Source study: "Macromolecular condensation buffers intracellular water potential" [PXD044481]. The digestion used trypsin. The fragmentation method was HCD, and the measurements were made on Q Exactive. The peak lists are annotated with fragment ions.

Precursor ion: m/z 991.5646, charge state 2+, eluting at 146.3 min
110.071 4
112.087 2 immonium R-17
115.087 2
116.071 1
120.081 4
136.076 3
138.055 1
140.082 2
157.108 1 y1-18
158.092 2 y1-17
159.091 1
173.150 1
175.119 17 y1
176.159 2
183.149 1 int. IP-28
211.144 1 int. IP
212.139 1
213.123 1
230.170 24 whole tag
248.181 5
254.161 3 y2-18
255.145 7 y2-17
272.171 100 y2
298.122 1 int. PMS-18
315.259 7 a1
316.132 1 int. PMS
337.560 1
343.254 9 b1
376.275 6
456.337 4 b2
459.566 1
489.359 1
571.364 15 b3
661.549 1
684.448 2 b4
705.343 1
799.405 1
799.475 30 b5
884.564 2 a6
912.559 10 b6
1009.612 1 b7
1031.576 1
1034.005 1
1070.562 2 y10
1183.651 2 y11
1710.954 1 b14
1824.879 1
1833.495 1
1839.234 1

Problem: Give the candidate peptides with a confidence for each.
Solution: (tmt)-ILDIDIPMSVGVIDPR, probability 99%

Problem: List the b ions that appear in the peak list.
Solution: b1, b2, b3, b4, b5, b6, b7 and b14.

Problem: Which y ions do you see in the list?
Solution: y1, y2, y10 and y11.

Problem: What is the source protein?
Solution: Alpha-globin transcription factor CP2 (Tfcp2, Q9ERA0), residues 149 to 164.

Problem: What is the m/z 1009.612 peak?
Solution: m/z: 1009.612 | Ion: b7 | Description: the first 7 residues (ILDIDIP), charge 1+